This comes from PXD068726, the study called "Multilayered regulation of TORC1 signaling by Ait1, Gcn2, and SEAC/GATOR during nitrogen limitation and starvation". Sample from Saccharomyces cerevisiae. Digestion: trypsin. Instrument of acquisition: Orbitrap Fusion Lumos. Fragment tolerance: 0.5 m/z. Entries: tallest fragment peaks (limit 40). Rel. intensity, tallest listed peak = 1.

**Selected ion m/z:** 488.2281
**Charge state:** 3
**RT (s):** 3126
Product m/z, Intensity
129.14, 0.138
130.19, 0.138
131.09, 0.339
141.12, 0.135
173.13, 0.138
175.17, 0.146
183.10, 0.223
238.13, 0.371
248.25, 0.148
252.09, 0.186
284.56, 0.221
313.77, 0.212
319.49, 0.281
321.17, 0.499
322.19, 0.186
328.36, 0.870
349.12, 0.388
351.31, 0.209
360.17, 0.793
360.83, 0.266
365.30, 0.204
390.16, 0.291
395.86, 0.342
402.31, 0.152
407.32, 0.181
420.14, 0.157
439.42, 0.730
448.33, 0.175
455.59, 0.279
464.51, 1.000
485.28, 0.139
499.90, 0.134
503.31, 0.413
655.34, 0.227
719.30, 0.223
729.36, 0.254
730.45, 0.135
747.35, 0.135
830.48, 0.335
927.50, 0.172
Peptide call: EAS(+79.97)PAPTGSHSLTK [0.99]
Modified residues: phosphorylation on S3; Monoisotopic mass: 1461.6501 Da; Error: +8.5 ppm; Share of listed intensity explained: 38%; Cleavages seen: 7 of 13; Species: Saccharomyces cerevisiae; Observed mass: 1461.662 Da
Labelled peaks: y1-H2O (129.14), a2 (173.13), b2-H2O (183.10), y2 (248.25), y7²⁺ (365.30), b8²⁺ (395.86), b9²⁺ or y13-H2O³⁺ (439.42), y4 (448.33), y9²⁺ (464.51), y10²⁺ (499.90), y6-NH3 (655.34), y7 (729.36), y7+i (730.45), y8 (830.48), y9 (927.50)